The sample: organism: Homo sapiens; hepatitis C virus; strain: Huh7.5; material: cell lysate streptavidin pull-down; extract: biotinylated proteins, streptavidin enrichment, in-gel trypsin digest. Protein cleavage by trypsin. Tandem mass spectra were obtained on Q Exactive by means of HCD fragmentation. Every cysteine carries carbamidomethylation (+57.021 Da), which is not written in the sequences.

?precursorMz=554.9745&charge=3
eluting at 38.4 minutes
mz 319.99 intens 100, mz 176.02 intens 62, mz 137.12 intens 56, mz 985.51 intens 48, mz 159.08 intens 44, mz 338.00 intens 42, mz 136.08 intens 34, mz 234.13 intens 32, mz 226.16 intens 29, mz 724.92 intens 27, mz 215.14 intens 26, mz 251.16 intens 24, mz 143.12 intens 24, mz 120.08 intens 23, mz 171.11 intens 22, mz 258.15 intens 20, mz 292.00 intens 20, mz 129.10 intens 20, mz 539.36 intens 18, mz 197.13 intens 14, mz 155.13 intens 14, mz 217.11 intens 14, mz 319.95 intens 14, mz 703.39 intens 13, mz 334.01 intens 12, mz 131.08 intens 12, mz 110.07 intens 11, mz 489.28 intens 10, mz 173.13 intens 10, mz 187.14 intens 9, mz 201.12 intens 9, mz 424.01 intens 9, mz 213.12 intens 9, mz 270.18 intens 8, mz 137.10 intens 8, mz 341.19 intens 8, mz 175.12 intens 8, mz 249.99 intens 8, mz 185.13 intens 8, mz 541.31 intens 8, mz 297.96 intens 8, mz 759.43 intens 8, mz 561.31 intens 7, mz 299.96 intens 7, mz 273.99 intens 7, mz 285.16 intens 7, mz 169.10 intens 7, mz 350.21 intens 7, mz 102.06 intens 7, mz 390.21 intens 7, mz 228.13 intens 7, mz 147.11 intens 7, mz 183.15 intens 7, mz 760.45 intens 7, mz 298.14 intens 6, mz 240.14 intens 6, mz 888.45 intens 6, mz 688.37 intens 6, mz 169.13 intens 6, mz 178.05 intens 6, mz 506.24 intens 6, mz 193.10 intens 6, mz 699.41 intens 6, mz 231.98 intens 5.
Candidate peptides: {"TGVAVNK[Label:13C(6)15N(2)]PAEFTVDAK[Label:13C(6)15N(2)]": "high, 99%"}
Formula: C61[13C]12H119N15[15N]4O24
Precursor mass error: +3.4 ppm
Explained intensity: 32%
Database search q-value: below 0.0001
Source protein: Filamin-A (FLNA, P21333)
Precursor neutral mass: 1661.902 Da
Peak assignments:
mz 319.99 intens 100 = unknown, mz 176.02 intens 62 = unknown, mz 137.12 intens 56 = y(1)-H2O, mz 985.51 intens 48 = y(9), mz 159.08 intens 44 = b(2), mz 338.00 intens 42 = unknown, mz 136.08 intens 34 = unknown, mz 234.13 intens 32 = unknown, mz 226.16 intens 29 = y(2), mz 724.92 intens 27 = unknown, mz 215.14 intens 26 = unknown, mz 251.16 intens 24 = unknown, mz 143.12 intens 24 = unknown, mz 120.08 intens 23 = imm(F), mz 171.11 intens 22 = unknown, mz 258.15 intens 20 = b(3), mz 292.00 intens 20 = unknown, mz 129.10 intens 20 = unknown, mz 539.36 intens 18 = unknown, mz 197.13 intens 14 = unknown, mz 155.13 intens 14 = y(1), mz 217.11 intens 14 = unknown, mz 319.95 intens 14 = unknown, mz 703.39 intens 13 = y(13)^2, mz 334.01 intens 12 = unknown, mz 131.08 intens 12 = a(2), mz 110.07 intens 11 = unknown, mz 489.28 intens 10 = unknown, mz 173.13 intens 10 = unknown, mz 187.14 intens 9 = unknown, mz 201.12 intens 9 = unknown, mz 424.01 intens 9 = unknown, mz 213.12 intens 9 = unknown, mz 270.18 intens 8 = internal-VAV, mz 137.10 intens 8 = unknown, mz 341.19 intens 8 = y(3), mz 175.12 intens 8 = unknown, mz 249.99 intens 8 = unknown, mz 185.13 intens 8 = unknown, mz 541.31 intens 8 = y(5), mz 297.96 intens 8 = unknown, mz 759.43 intens 8 = unknown, mz 561.31 intens 7 = y(10)^2, mz 299.96 intens 7 = unknown, mz 273.99 intens 7 = unknown, mz 285.16 intens 7 = internal-AVN, mz 169.10 intens 7 = unknown, mz 350.21 intens 7 = unknown, mz 102.06 intens 7 = imm(E), mz 390.21 intens 7 = unknown, mz 228.13 intens 7 = internal-GVA, mz 147.11 intens 7 = unknown, mz 183.15 intens 7 = unknown, mz 760.45 intens 7 = unknown, mz 298.14 intens 6 = internal-PAE, mz 240.14 intens 6 = b(3)-H2O, mz 888.45 intens 6 = y(8), mz 688.37 intens 6 = y(6), mz 169.13 intens 6 = unknown, mz 178.05 intens 6 = unknown, mz 506.24 intens 6 = unknown, mz 193.10 intens 6 = unknown, mz 699.41 intens 6 = unknown, mz 231.98 intens 5 = unknown.